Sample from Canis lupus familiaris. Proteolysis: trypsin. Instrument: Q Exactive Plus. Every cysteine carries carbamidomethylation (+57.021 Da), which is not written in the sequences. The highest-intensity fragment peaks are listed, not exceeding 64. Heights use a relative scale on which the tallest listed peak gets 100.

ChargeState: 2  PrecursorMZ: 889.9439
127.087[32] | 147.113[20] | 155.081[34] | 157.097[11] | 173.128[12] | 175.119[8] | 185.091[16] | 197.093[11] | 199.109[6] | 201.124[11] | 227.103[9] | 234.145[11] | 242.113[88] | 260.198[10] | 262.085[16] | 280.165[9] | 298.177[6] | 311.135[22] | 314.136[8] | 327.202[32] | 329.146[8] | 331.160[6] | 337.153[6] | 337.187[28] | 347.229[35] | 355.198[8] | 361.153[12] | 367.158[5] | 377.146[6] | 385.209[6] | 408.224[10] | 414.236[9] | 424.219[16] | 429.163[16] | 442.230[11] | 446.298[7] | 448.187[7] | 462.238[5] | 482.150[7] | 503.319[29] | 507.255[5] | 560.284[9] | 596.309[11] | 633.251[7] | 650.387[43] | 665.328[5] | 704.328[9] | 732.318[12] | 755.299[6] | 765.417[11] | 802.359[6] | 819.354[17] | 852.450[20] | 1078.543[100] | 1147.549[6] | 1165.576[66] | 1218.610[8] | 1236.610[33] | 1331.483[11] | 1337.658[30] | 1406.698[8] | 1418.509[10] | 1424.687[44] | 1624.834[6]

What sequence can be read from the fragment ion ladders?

The neutral mass calculated from the precursor m/z 889.9439 and charge 2+ is 1777.873 Da.

From the C-terminus, the y series, with water plus one proton (19.018) as its origin:
y1 147.113: +128.095 = K
y2 260.198: +113.085 = L/I
y3 347.229: +87.031 = S
y4 446.298: +99.069 = V
y5 503.319: +57.021 = G
y6 650.387: +147.068 = F
y7 765.417: +115.030 = D
y8 852.450: +87.033 = S
y10 1078.543: +226.093 = possibly E + P (order not shown)
y11 1165.576: +87.033 = S
y12 1236.610: +71.034 = A
y13 1337.658: +101.048 = T
y14 1424.687: +87.029 = S
From the final y ion to the full peptide (MH+): 354.19 = an unresolved gap

Stepping through the b ions from the N-terminus, beginning from a proton (1.007):
b2 155.081: +154.074 = possibly G + P (order not shown)
b3 242.113: +87.032 = S
b4 355.198: +113.085 = L/I
b5 442.230: +87.032 = S

So far the sequence reads [154.074 Da]SLSTAS[226.093 Da]SDFGVSLK, with masses in place of the unread parts. Each L may be isoleucine.

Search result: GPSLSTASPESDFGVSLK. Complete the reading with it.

GP weighs 154.074, for the gap of 154.074.
PE weighs 226.095, for the gap of 226.093.
Total: 1777.873 Da calculated, 1777.873 Da from the precursor.

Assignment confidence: high
Annotated peaks:
1078.543,y10
242.113,b3
1165.576,y11
1424.687,y14
650.387,y6
347.229,y3
155.081,b2
1236.610,y12
327.202,a4
127.087,a2
1337.658,y13
503.319,y5
337.187,b4-H2O
852.450,y8
147.113,y1
185.091,internal PS
424.219,b5-H2O
429.163,internal PESD
173.128,internal SL-CO
157.097,internal GV
596.309,b7-H2O
442.230,b5
765.417,y7
201.124,internal SL
260.198,y2
414.236,a5
227.103,internal PE
280.165,internal PSL-H2O
704.328,y14-NH3++
1218.610,y12-H2O
355.198,b4
314.136,internal SPE
633.251,internal PESDFG
446.298,y4
199.109,internal PE-CO
298.177,internal PSL
385.209,internal PSLS